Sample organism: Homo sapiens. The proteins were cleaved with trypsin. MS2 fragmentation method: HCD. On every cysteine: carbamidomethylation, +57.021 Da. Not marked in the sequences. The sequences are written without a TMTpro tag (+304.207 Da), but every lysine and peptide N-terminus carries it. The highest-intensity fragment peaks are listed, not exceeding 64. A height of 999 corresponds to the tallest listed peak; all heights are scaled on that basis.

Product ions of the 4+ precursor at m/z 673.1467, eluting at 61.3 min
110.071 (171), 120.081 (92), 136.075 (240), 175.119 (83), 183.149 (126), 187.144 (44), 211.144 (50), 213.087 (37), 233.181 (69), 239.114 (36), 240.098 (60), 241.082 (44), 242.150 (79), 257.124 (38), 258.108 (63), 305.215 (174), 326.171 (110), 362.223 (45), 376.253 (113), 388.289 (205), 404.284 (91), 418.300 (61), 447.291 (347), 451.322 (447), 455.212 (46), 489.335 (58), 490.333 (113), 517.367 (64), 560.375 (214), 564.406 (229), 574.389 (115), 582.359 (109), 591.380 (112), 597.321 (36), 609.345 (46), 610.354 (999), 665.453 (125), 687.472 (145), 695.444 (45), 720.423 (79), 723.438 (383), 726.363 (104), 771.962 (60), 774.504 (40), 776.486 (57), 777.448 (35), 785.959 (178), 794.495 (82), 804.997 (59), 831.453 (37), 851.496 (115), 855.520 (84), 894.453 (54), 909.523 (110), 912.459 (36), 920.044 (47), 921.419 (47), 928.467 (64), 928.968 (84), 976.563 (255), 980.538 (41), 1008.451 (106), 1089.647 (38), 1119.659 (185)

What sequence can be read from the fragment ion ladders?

The neutral mass is 2688.558 Da for the 4+ precursor at m/z 673.1467.

y series read C-terminus first; origin at water plus a proton (19.018):
y1 451.322: +432.304 = K(+304.21)
y2 564.406: +113.084 = L/I
y3 665.453: +101.047 = T
y4 794.495: +129.042 = E
y5 909.523: +115.028 = D
y7 1119.659: +210.136 = a gap that could be L/I + P
Mass difference, last y ion to MH+: 1569.91 = residues left unassigned

b-ion series, N-terminus onward, starting at 1.007 (a proton):
b1 376.253: +375.246 = A with the terminal +304.21
b2 447.291: +71.038 = A
b3 610.354: +163.063 = Y
b4 723.438: +113.084 = L/I
b5 851.496: +128.058 = Q
b6 980.538: +129.042 = E

Across the two ladders, b 980.538 to the complement of y 1119.659: 590.38 = residues left unassigned

Together the steps give AAYLQE<590.38><210.136>DETLK, with each open stretch written as its mass. L is written for L/I.

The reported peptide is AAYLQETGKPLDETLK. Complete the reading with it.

TGK[+304.2071] accounts for the 590.38 gap (calc. 590.371).
PL accounts for the 210.136 gap (calc. 210.137).
Peptide mass: 2688.552 Da (calculated).

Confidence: 0.99
Fragment matches:
m/z 610.354: b3
m/z 451.322: y1
m/z 723.438: b4
m/z 447.291: b2
m/z 136.075: immonium Y
m/z 564.406: y2
m/z 1119.659: y7
m/z 785.959: b9(2+)
m/z 305.215: tag ion
m/z 183.149: PL-28 internal
m/z 665.453: y3
m/z 851.496: b5
m/z 490.333: GK internal
m/z 376.253: b1
m/z 591.380: TGK internal
m/z 909.523: y5
m/z 326.171: PLD internal
m/z 582.359: a3
m/z 855.520: y10(2+)
m/z 794.495: y4
m/z 242.150: LQ internal
m/z 720.423: ETGK internal
m/z 258.108: QE internal
m/z 240.098: QE-18 internal
m/z 804.997: y9(2+)
m/z 776.486: y8(2+)
m/z 211.144: PL internal
m/z 920.044: y11(2+)
m/z 455.212: PLDE internal
m/z 695.444: a4
m/z 980.538: b6
m/z 777.448: b9-17(2+)